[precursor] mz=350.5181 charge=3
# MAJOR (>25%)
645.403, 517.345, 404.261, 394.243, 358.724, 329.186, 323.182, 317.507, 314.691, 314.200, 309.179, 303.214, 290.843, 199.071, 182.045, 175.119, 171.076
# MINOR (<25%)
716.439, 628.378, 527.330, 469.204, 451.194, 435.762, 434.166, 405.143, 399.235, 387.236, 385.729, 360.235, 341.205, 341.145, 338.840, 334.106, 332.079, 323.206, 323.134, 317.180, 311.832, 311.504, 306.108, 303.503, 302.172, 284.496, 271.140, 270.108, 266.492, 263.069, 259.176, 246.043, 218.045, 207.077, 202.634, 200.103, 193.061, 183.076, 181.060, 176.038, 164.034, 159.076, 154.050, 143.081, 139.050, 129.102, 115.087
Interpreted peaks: y(1) 175.119; y(2) 303.214; y(3) 404.261; y(3)^2 202.634; y(4) 517.345; y(4)^2 259.176; y(5) 645.403; y(5)^2 323.206; y(6) 716.439; y(6)^2 358.724; y(7)^2 394.243; b(2) 263.069; b(3) 334.106; b(4) 405.143; y(3)-NH3 387.236; y(5)-NH3 628.378; y(5)-H2O^2 314.200; y(5)-NH3^2 314.691; y(7)-NH3^2 385.729; b(2)-CH4SO 199.071; b(3)-CH4SO 270.108; b(4)-CH4SO 341.145; b(5)-CH4SO 469.204; precursor-CH4SO^3 329.186; int(AA-CO) 115.087; int(AA) 143.081; int(AQ) 200.103; int(AAQ) 271.140
First choice: DM(ox)AAQITKR
Estimated probability: 99%
Close rivals: -
Mods: oxidation on M2
Chemical formula: C42H76N14O15S
Calculated mass: 1048.5335 Da
Error: -1.0 ppm
Share of listed intensity explained: 58%
Cleavages seen: 7 of 8
Order not fixed by the main ion series: D1-M2

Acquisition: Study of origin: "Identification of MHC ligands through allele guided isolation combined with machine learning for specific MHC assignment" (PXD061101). Organism: Homo sapiens. Recorded for this sample: strain: LP-1; material: cell line MHC class I immunopeptides; extract: 20% acetonitrile C18 elution. The analysis was done without digesting the sample with a protease. Fragment spectra were generated by HCD and measured on Q Exactive.